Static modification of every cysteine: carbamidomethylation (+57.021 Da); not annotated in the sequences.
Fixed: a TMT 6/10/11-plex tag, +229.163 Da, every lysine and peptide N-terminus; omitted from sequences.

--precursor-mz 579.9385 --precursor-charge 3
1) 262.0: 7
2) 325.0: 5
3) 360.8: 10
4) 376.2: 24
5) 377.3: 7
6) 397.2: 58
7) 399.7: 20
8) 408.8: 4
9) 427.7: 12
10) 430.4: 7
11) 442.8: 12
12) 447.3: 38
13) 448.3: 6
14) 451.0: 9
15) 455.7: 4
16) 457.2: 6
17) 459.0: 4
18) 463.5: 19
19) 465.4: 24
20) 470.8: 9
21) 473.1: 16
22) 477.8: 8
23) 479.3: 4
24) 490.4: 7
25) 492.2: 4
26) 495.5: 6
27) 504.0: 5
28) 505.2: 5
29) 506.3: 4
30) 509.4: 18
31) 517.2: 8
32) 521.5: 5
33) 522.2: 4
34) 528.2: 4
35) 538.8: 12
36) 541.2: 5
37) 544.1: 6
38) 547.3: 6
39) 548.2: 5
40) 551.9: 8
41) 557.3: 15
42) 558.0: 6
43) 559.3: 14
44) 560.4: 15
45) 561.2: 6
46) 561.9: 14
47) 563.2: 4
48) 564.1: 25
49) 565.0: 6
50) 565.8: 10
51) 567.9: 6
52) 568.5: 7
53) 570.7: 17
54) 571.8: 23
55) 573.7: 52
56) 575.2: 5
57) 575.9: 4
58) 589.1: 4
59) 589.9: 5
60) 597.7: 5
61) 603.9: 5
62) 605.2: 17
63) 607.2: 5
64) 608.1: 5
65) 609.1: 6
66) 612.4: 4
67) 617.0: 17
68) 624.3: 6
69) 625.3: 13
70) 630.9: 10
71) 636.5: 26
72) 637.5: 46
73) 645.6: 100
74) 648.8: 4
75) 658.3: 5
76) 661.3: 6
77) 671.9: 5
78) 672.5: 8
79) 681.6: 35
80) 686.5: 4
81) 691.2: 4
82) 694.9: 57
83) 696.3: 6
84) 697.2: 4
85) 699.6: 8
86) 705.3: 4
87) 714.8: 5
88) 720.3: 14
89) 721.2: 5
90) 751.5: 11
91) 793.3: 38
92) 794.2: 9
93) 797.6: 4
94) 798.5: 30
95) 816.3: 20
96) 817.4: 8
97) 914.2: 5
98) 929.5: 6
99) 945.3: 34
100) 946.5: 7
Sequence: YEEM[+15.9949]FPAFTDSR, probability 0.99
Modifications: oxidation on M4
Calculated monoisotopic mass: 1736.7919 Da
Error: +1.0 ppm
Protein match: Beta-soluble NSF attachment protein (NAPB, Q9H115)
Taxon: Homo sapiens
Neutral mass: 1736.794 Da
Order not shown by the fragments: Y1-E2, E3-M4, D10-R12
Fragment annotation: y5 at 625.3, y6 at 696.3, y7 at 793.3, y7++ at 397.2, y8++ at 470.8, b2 at 522.2, b4 at 798.5, b5 at 945.3, b7++ at 557.3, b8++ at 630.9, b9++ at 681.6, y7 M+1 at 794.2, b5 M+1 at 946.5

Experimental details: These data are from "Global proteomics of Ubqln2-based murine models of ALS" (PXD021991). The study's record names Homo sapiens and Mus musculus. Sample conditions: material: hippocampus; tmt channels: Ubqln2 knockout and wild type littermates mixed; method: TMT10-plex SPS-MS3, Orbitrap Fusion; fraction: 11. The digestion used trypsin. The method of fragmentation was CID. Fragment masses are of low resolution, good to about 0.5 m/z.